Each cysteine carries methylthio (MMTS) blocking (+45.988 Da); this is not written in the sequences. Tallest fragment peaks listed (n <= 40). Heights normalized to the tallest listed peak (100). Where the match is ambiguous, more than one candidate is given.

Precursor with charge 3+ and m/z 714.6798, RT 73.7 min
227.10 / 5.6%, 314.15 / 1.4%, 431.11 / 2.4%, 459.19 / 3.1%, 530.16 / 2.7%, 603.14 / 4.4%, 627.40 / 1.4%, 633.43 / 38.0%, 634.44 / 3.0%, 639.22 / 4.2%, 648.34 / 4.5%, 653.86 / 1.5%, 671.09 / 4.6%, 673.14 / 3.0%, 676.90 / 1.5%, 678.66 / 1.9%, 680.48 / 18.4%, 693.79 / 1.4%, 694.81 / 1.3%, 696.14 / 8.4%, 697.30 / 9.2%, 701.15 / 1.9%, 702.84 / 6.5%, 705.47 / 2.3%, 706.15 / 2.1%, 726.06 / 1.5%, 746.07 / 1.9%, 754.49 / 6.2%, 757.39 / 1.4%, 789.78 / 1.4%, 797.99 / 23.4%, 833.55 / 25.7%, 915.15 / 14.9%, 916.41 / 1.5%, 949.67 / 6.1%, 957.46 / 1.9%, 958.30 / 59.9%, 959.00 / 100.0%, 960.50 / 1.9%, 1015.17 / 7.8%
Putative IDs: {"LLSYASYCIEHGDLELAAK": "90%"}
Mods: only the fixed ones
Molecular formula: C95H148N22O30S2
Monoisotopic mass: 2141.0173 Da
Precursor mass error: +0.1 ppm
Intensity explained: 49%
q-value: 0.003
Protein match: MICOS complex subunit MIC60 (IMMT, Q16891)
Residues: 690-708
Precursor neutral mass: 2141.018 Da
Explained peaks:
227.10 / 5.6% (b2+), 314.15 / 1.4% (unassigned), 431.11 / 2.4% (unassigned), 459.19 / 3.1% (b4-H2O+), 530.16 / 2.7% (b5-H2O+), 603.14 / 4.4% (unassigned), 627.40 / 1.4% (unassigned), 633.43 / 38.0% (y17-H2O+++), 634.44 / 3.0% (unassigned), 639.22 / 4.2% (unassigned), 648.34 / 4.5% (unassigned), 653.86 / 1.5% (unassigned), 671.09 / 4.6% (unassigned), 673.14 / 3.0% (y12++), 676.90 / 1.5% (unassigned), 678.66 / 1.9% (unassigned), 680.48 / 18.4% (unassigned), 693.79 / 1.4% (unassigned), 694.81 / 1.3% (unassigned), 696.14 / 8.4% (unassigned), 697.30 / 9.2% (unassigned), 701.15 / 1.9% (unassigned), 702.84 / 6.5% (unassigned), 705.47 / 2.3% (unassigned), 706.15 / 2.1% (unassigned), 726.06 / 1.5% (unassigned), 746.07 / 1.9% (unassigned), 754.49 / 6.2% (y13++), 757.39 / 1.4% (unassigned), 789.78 / 1.4% (unassigned), 797.99 / 23.4% (y14++), 833.55 / 25.7% (y15++), 915.15 / 14.9% (y16++), 916.41 / 1.5% (unassigned), 949.67 / 6.1% (unassigned), 957.46 / 1.9% (unassigned), 958.30 / 59.9% (y17++), 959.00 / 100.0% (unassigned), 960.50 / 1.9% (unassigned), 1015.17 / 7.8% (y18++)

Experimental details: Species in the dataset: Caenorhabditis elegans and Homo sapiens. The protease here was trypsin. Precursor fragmentation: CID. The fragment scans are low resolution (about ±0.5 m/z).